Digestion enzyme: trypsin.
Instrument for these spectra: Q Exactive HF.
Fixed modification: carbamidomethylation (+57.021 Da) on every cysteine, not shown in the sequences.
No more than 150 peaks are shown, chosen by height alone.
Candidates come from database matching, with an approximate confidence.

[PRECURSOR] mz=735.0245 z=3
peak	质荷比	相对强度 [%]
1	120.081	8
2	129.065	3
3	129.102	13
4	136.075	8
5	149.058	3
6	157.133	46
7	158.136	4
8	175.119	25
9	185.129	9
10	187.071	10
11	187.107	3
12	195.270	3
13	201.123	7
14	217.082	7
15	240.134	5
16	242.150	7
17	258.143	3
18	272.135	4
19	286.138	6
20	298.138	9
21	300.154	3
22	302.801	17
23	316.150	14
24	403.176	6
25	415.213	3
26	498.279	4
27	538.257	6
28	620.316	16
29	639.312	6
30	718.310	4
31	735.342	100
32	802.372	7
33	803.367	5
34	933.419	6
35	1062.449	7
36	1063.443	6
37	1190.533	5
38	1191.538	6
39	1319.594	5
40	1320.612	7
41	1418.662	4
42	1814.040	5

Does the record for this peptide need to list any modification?
Modifications to report: none.

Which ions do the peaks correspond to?
120.081  imm F
136.075  imm Y
157.133  a2
158.136  a2 isotope
175.119  y1
185.129  b2
187.071  GE internal
201.123  VT internal
217.082  TD internal
240.134  EK-H2O internal
242.150  b3
258.143  EK internal
272.135  y2-H2O
286.138  GEV internal
298.138  VTD-H2O internal
300.154  IGE internal
316.150  VTD internal
538.257  y4
639.312  y5
802.372  y6
933.419  y7
1062.449  y8
1319.594  y10
1418.662  y11

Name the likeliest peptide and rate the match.
AIGEVTDVVEKEMYTFTDR
Reliability: confident, 99%

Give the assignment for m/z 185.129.
That's b2 at m/z 185.129, in other words the first 2 residues (AI), charge 1+.

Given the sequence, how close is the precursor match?
The expected m/z is 735.0244, making the error +0.1 ppm.

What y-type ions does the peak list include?
y1, y4, y5, y6, y7, y8, y10 and y11.